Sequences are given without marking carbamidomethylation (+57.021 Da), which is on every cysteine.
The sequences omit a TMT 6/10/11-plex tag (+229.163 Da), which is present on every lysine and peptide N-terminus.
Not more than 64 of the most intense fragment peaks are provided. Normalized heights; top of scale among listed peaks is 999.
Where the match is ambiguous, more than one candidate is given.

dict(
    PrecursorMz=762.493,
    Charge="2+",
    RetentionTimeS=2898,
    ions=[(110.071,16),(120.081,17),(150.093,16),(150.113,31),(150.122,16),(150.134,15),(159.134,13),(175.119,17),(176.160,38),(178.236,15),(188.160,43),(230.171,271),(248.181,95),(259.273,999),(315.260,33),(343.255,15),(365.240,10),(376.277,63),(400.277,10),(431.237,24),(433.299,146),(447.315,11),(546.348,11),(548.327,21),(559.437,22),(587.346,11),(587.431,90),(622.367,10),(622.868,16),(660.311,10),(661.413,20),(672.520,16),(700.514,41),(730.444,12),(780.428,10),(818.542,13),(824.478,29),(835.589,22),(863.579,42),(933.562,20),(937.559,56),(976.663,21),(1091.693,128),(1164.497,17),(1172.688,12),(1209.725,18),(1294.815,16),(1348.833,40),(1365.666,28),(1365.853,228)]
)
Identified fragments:
y1	376.277
y2	433.299
y3	548.327
y4	661.413
y5	824.478
y6	937.559
b1	587.431
b2	700.514
b3	863.579
b4	976.663
b5	1091.693
b5++	546.348
a1	559.437
a2	672.520
a3	835.589
cleaved tag	230.171
Proposed sequence: KLYIDGK 99%
Cleavages seen: 6 of 6 | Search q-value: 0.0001 | Protein: Putative aldehyde dehydrogenase DhaS (dhaS, O34660) | Residues: 21-27 | Taxon: Bacillus subtilis | Order not fixed by the main ion series: none

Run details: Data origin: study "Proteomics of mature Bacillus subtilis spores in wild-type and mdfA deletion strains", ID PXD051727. Organism: Bacillus subtilis PY79. Experimental condition: strain: PY79; material: mature spores; extract: high pH reversed-phase peptide fraction; fraction: 6. Digestion protease: trypsin. Which instrument? Orbitrap Fusion.